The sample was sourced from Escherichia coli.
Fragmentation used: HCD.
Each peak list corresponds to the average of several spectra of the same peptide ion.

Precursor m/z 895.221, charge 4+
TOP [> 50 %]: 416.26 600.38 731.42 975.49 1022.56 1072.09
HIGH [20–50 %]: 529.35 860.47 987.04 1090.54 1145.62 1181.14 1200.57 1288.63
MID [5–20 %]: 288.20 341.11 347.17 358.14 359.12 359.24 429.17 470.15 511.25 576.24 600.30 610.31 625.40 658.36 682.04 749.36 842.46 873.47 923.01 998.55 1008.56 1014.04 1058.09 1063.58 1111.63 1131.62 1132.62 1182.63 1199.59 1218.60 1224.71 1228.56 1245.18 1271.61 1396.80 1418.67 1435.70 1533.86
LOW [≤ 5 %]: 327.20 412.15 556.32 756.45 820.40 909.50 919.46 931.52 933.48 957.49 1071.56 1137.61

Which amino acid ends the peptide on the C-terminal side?
It is arginine (R).

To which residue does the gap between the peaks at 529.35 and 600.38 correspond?
The gap equals 71.03 and corresponds to alanine (A), which has a residue mass of 71.04.

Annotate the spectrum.
y2+ 288.20
internal LNV 327.20
internal NDE-H2O 341.11
internal FAQ 347.17
internal QND 358.14
internal NDE 359.12
y3+ 359.24
y4+ 416.26
internal AQND 429.17
internal PDVQA 511.25
y5+ 529.35
b10++ 556.32
y11-H2O++ 600.30
y6+ 600.38
internal PDVQAV 610.31
b6+ 625.40
b18+++ 658.36
b19+++ 682.04
y7+ 731.42
b7+ 756.45
y8-H2O+ 842.46
y8+ 860.47
b16++ 873.47
b17++ 923.01
y9-H2O+ 957.49
y9+ 975.49
b18++ 987.04
b9+ 998.55
b19-NH3++ 1014.04
b19++ 1022.56
b20-NH3++ 1063.58
b20++ 1072.09
b10+ 1111.63
b21++ 1145.62
b22++ 1181.14
y11-H2O+ 1199.59
y11-NH3+ 1200.57
b11+ 1224.71
b23++ 1245.18
y12-NH3+ 1271.61
y12+ 1288.63
b13+ 1396.80
y13-NH3+ 1418.67
y13+ 1435.70
b14+ 1533.86

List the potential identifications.
IKGLNVMQNLLTAHPDVQAVFAQNDEMALGALR (prob. 99%)

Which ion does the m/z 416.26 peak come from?
m/z 416.26 is labelled y4+, which refers to the last 4 residues (GALR), charge 1+.

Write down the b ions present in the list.
b6, b7, b9, b10, b11, b13, b14, b16, b17, b18, b19, b20, b21, b22 and b23.